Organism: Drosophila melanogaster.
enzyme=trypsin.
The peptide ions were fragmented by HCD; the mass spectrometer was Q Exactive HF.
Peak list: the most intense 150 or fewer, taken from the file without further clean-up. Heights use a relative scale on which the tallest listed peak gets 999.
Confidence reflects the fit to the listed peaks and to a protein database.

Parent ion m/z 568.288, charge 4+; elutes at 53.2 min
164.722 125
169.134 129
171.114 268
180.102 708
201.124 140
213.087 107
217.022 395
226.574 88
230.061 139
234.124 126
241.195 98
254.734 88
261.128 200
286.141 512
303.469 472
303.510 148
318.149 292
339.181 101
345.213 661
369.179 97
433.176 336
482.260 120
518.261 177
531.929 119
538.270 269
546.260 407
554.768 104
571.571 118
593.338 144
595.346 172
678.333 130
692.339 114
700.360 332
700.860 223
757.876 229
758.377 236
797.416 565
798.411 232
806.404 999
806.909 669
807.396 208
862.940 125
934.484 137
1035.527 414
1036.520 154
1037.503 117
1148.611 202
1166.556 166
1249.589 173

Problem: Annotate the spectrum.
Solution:
  171.11 internal-GL
  213.09 internal-PD
  261.13 b2
  286.14 internal-GLD
  318.15 b3
  345.21 y3
  433.18 internal-M[+15.9949]GLD
  482.26 b5-CH4SO
  518.26 y9(2+)
  546.26 b5
  593.34 y5
  595.35 b6-CH4SO
  700.36 y13(2+)
  700.86 y13(2+) iso1
  757.88 y14(2+)
  758.38 y14(2+) iso1
  797.42 y7
  806.40 y15(2+)
  806.91 y15(2+) iso1
  862.94 y16(2+)
  934.48 y8
  1035.53 y9
  1148.61 y10

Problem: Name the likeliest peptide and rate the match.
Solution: IM[+15.9949]GLDLPDGGHLTHGFFTPTK (firm, 99%)

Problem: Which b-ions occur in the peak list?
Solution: b2, b3 and b5.

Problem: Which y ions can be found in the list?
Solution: y3, y5, y7, y8, y9, y10, y13, y14, y15 and y16.